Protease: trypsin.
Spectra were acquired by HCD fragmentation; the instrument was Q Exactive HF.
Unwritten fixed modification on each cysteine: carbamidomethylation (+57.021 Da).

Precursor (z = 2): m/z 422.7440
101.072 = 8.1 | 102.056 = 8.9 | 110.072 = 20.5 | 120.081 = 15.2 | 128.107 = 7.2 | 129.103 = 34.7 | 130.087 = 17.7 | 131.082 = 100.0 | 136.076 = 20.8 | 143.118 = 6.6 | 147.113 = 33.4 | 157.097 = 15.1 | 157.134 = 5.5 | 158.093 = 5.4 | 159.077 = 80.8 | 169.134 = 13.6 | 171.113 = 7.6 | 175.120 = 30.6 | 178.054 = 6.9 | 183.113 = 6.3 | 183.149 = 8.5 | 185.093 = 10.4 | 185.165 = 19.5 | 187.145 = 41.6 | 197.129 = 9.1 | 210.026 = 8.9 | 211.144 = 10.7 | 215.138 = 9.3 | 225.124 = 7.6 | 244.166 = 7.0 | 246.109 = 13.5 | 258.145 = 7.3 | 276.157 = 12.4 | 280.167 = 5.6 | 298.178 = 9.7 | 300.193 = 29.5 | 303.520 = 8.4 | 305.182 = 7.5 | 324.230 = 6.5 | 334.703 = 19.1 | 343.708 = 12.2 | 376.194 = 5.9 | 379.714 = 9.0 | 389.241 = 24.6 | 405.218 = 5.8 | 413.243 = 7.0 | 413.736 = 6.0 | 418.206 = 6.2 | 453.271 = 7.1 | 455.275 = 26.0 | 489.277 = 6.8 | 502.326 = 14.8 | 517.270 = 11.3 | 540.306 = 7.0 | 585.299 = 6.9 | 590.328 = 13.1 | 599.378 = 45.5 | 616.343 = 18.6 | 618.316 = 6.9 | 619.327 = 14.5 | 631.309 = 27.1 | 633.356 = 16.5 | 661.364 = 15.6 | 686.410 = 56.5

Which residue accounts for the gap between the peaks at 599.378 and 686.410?
Gap: 87.032 | Match: serine (S) | Residue mass: 87.032

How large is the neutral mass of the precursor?
The expression (m/z − 1.00728) × 2 evaluates to 843.473 Da.

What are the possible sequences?
SASPILEK, probability 0.99

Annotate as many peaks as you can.
  147.113 y1
  276.157 y2
  389.241 y3
  502.326 y4
  599.378 y5
  300.193 y5^2+
  686.410 y6
  343.708 y6^2+
  159.077 b2
  246.109 b3
  129.103 y1-H2O
  130.087 y1-NH3
  258.145 y2-H2O
  334.703 y6-H2O^2+
  131.082 a2
  413.736 precursor-H2O^2+
  157.097 int(SP-CO)
  183.149 int(PI-CO)
  185.093 int(SP)
  211.144 int(PI)
  280.167 int(SPI-H2O)
  298.178 int(SPI)
  324.230 int(PIL)
  453.271 int(PILE)
  102.056 imm E

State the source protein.
Large ribosomal subunit protein uL22 (rplV, A0ABT6T990, Cohnella hashimotonis), residues 44 to 51.

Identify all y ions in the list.
y1, y2, y3, y4, y5 and y6.